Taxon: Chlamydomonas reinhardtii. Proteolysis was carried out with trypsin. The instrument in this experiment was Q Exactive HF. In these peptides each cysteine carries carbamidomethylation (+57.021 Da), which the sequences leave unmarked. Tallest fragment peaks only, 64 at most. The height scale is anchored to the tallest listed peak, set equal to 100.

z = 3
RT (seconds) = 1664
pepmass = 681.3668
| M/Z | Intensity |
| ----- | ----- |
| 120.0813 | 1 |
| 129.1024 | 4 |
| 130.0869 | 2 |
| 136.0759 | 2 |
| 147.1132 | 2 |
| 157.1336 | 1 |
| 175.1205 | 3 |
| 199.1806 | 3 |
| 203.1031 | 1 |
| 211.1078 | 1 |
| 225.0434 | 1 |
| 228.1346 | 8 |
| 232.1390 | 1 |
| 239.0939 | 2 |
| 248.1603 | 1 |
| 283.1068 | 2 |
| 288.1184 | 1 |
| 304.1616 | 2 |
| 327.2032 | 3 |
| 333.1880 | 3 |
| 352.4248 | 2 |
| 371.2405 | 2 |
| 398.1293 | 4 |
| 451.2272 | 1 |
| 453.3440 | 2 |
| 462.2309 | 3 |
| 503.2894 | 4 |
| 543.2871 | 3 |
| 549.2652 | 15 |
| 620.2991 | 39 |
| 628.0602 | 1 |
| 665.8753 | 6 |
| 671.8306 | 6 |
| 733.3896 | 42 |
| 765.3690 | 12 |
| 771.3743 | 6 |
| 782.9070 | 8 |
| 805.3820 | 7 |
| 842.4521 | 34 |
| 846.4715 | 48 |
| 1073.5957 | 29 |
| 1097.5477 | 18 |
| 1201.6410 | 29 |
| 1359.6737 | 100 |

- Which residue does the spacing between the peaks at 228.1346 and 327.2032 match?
  Observed difference: 99.0686. Matching residue: valine (V). Residue mass: 99.0684.

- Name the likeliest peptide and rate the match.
  1. INVAEADKQQVILASEASR 99%

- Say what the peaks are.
  846.47 is y8 | 733.39 is y7 | 620.30 is y6 | 1073.60 is y10 | 1201.64 is y11 | 1097.55 is b10 | 549.27 is y5 | 228.13 is b2 | 175.12 is y1 | 327.20 is b3 | 462.23 is y4 | 333.19 is y3 | 288.12 is ASE internal | 211.11 is b2-NH3